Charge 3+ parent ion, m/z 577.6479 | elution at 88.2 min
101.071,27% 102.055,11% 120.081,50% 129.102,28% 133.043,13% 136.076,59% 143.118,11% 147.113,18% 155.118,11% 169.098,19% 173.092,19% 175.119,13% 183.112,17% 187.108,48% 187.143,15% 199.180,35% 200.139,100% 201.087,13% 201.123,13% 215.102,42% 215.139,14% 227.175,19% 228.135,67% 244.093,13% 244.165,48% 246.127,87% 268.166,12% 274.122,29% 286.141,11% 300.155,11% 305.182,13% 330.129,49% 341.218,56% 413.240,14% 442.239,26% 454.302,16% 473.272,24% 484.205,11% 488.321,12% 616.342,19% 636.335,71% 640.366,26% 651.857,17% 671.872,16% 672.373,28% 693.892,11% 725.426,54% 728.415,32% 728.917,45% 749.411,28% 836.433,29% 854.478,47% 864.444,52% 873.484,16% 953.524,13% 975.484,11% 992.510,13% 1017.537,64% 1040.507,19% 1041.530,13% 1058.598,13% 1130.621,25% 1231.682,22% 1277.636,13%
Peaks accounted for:
147.113	y1
244.165	y2
473.272	y4
636.335	y5
864.444	y7
992.510	y8
1277.636	y11
228.135	b2
341.218	b3
454.302	b4
640.366	b6
129.102	y1-H2O
975.484	y8-NH3
200.139	a2
286.141	ADV internal
300.155	IAD internal
413.240	IIAD internal
101.071	Q immonium
136.076	Y immonium
Peptide matches:
#1 NIIIADVQDIYTQPK	0.99
Molecular formula: C78H127N19O25; Calculated mass: 1729.9251 Da; Precursor error: -1.8 ppm; Cleavages seen: 10 of 14; Residues the ladder does not order: N1-I2, A5-D6, D9-I10, T12-Q13

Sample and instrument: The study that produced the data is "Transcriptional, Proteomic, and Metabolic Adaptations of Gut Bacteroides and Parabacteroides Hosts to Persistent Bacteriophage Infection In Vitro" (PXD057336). The digestion used trypsin. The mass spectrometer used was Orbitrap Exploris 480, with HCD as the fragmentation method.